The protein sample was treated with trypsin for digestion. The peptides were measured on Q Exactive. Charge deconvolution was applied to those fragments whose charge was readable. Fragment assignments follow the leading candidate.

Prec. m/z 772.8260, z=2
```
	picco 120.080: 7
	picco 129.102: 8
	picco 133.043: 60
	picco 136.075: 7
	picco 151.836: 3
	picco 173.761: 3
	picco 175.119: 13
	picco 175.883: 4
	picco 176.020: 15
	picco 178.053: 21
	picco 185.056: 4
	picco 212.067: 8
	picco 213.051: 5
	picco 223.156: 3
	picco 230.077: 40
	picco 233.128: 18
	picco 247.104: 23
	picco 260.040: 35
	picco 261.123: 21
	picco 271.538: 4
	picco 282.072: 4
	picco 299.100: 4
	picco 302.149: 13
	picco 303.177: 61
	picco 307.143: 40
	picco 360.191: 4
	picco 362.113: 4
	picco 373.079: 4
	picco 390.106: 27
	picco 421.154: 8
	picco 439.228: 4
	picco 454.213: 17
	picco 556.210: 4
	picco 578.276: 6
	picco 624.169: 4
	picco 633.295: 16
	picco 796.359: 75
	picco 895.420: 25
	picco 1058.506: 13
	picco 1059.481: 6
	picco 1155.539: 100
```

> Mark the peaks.
133.04 imm(C(cam)); 136.08 imm(Y); 175.12 y1; 212.07 b2-H2O; 213.05 b2-NH3; 230.08 b2; 233.13 internal PY-CO; 261.12 internal PY; 303.18 y2; 360.19 internal PYV; 362.11 a3; 373.08 b3-NH3; 390.11 b3; 421.15 internal C(cam)PY; 578.28 y9++; 633.30 y5; 796.36 y6; 895.42 y7; 1155.54 y9

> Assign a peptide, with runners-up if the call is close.
DNC(cam)PYVYNTDQR (near certain)

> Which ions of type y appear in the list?
y1, y2, y5, y6, y7 and y9.

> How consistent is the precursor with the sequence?
Calculated m/z: 772.8254; error: +0.8 ppm.

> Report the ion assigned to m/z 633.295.
Peak m/z 633.295 -> y5: the last 5 residues (NTDQR), charge 1+.